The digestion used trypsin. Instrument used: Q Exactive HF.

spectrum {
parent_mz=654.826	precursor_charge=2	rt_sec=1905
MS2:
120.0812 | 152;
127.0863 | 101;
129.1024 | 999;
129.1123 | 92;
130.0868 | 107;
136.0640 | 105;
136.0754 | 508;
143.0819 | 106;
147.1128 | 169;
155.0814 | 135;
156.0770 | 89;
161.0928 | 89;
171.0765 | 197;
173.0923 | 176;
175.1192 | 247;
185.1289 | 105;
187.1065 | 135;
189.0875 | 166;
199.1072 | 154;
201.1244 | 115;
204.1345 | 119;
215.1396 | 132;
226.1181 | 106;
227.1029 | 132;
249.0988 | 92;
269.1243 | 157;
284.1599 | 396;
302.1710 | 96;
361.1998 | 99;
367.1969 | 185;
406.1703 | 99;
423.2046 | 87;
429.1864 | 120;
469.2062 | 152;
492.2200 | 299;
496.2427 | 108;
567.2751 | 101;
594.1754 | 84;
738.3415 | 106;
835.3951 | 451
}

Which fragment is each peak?
mz,ion
127.0863,PG-CO internal
129.1024,y1-H2O
130.0868,y1-NH3
136.0754,immonium Y
147.1128,y1
155.0814,PG internal
161.0928,a2
171.0765,b2-H2O
173.0923,AT internal
185.1289,LA internal
187.1065,y2-NH3
189.0875,b2
199.1072,TP internal
204.1345,y2
215.1396,TL internal
269.1243,PGN internal
284.1599,b3-H2O
302.1710,b3
367.1969,y3
469.2062,PGNAE internal
496.2427,y4
567.2751,y5
738.3415,y7
835.3951,y8

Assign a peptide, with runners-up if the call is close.
* STLATPGNAEYGK - 99%

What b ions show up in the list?
b2 and b3.

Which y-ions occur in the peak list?
y1, y2, y3, y4, y5, y7 and y8.